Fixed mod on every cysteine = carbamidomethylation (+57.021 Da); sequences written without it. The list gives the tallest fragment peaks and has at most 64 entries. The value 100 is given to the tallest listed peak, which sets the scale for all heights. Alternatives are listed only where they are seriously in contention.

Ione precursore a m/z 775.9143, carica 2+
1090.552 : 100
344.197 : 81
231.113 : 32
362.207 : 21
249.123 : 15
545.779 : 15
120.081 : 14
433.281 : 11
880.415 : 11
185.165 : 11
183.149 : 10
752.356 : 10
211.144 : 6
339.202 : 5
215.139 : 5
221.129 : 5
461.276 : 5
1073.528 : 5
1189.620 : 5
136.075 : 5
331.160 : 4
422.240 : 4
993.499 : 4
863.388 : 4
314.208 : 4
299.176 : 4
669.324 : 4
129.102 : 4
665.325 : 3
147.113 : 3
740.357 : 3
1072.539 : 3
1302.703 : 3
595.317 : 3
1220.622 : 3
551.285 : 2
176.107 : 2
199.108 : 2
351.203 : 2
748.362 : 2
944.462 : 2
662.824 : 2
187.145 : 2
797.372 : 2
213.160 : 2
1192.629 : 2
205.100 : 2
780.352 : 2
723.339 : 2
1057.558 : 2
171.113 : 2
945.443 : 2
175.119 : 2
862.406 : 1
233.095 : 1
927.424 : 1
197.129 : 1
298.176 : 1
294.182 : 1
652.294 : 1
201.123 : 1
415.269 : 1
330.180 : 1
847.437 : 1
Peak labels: imm. F 120.081 | y1-H2O 129.102 | y1 147.113 | int PI-CO 183.149 | int LV-CO 185.165 | int TL-CO 187.145 | int VP 197.129 | int PI 211.144 | int LV 213.160 | int TL 215.139 | a2 221.129 | b2-H2O 231.113 | b2 249.123 | y2 294.182 | int TLV 314.208 | int PIQ 339.202 | b3-H2O 344.197 | y3 351.203 | b3 362.207 | y4 422.240 | a4 433.281 | b4 461.276 | y10^2 545.779 | y5 551.285 | y11^2 595.317 | y6 665.325 | int PIQSNE 669.324 | y7 752.356 | y8-H2O 862.406 | y8-NH3 863.388 | y8 880.415 | y9 993.499 | y10-H2O 1072.539 | y10-NH3 1073.528 | y10 1090.552 | y11 1189.620 | y12 1302.703
Peptide candidates:
1) FTLVPIQSNEAGFK (firm, 99%)
Chemical formula: C72H111N17O21 | Mass error: +0.0 ppm | Protein's organism: Giardia intestinalis | Precursor neutral mass: 1549.814 Da | Stretches of unproven order: F1-T2

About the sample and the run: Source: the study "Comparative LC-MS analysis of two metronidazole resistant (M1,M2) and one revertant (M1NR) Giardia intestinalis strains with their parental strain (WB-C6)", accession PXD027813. The biological material was derived from Giardia lamblia ATCC 50803. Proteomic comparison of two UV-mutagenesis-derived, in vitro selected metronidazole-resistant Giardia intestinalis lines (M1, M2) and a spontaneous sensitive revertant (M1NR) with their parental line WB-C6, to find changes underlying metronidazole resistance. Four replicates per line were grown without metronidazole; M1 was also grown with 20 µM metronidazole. Recorded for this sample: material: trophozoite cells; medium: TYI-S-33; strain: WB-C6; genotype: parental, metronidazole sensitive. The digesting enzyme was trypsin. Precursors were fragmented using HCD; instrument: Q Exactive Plus.